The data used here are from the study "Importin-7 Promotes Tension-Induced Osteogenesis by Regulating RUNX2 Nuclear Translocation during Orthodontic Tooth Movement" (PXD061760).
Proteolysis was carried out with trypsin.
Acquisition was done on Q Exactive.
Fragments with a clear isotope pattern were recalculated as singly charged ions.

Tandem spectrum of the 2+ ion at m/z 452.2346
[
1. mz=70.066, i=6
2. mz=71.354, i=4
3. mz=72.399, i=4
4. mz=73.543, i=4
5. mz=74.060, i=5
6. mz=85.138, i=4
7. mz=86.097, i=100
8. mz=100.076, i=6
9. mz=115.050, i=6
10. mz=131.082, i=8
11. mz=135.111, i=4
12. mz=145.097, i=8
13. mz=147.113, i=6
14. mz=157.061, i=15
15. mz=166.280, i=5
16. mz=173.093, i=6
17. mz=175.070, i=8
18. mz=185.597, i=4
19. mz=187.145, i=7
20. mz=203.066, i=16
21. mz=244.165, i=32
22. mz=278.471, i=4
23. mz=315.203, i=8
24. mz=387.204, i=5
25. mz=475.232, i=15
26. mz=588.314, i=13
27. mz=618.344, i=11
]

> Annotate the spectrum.
70.066 -> imm P | 86.097 -> imm L/I | 147.113 -> y1 | 175.070 -> a2 | 203.066 -> b2 | 244.165 -> y2 | 315.203 -> y3 | 387.204 -> internal LIC[Carbamidomethyl] | 475.232 -> y4 | 588.314 -> y5

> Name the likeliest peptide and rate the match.
SDLIC[Carbamidomethyl]APK, secure, 99%